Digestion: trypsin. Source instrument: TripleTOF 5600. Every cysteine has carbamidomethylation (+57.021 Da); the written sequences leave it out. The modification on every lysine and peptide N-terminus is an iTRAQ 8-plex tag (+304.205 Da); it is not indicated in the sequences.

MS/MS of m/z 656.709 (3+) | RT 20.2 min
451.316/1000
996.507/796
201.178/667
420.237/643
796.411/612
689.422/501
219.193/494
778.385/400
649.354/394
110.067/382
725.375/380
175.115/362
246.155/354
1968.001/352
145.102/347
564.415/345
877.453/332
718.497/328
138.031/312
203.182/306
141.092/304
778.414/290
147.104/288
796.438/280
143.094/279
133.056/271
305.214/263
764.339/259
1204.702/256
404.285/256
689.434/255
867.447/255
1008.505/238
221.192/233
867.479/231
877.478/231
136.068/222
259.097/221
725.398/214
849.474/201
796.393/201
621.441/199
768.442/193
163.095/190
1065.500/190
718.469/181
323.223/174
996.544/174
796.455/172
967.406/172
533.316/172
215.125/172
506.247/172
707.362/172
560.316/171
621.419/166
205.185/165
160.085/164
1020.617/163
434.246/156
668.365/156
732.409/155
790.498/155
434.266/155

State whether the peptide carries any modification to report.
No, nothing to report.

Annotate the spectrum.
y1 = 451.316, y3 = 621.419, y4 = 718.469, b1 = 420.237, b3 = 649.354, b4 = 778.385, b5 = 877.453, b6 = 1008.505, intact tag = 305.214

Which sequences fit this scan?
1. DTQEVMLEPGLK (0.99)

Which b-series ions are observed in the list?
b1, b3, b4, b5 and b6.

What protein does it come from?
YTH domain-containing protein (Ahy_A03g011861, A0A445DS24), residues 669 to 680 (shared; other genes: 1).

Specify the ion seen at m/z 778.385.
The peak at m/z 778.385 comes from b4, that is, the first 4 residues (DTQE), charge 1+.